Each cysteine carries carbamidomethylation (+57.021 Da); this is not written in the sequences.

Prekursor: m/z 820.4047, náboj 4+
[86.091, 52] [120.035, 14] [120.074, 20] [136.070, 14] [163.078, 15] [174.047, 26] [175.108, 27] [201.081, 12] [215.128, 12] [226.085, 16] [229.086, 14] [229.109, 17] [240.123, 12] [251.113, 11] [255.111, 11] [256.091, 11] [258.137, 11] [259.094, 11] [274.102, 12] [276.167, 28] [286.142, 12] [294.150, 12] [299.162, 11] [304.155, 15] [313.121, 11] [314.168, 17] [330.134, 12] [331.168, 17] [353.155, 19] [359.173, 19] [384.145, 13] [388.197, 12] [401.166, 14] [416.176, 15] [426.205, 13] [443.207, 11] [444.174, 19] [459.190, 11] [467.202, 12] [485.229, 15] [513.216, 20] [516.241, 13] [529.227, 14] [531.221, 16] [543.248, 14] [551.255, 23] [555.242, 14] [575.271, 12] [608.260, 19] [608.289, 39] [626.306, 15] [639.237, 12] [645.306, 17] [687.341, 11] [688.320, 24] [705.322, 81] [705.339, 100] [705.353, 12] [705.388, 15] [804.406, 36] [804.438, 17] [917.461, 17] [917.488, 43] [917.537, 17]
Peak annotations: 551.26 = y(5); 608.29 = y(6); 705.34 = y(7); 804.41 = y(8); 917.49 = y(9); 688.32 = y(7)-NH3; 276.17 = a(2); 286.14 = internal DGI; 330.13 = internal AEE; 359.17 = internal PGGF; 444.17 = internal NAEE; 459.19 = internal TENN; 531.22 = internal PGGFGD
Candidate: W(kyn)INAEEVTENNIAELTSGTDGIIVPGGFGDR (confidence 0.30)

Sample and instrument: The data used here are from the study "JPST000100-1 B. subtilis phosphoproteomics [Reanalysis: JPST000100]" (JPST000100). Species of origin: Bacillus subtilis. Experimental condition: extract: phosphopeptide enrichment. Proteolysis was carried out with trypsin. Run on TripleTOF 5600.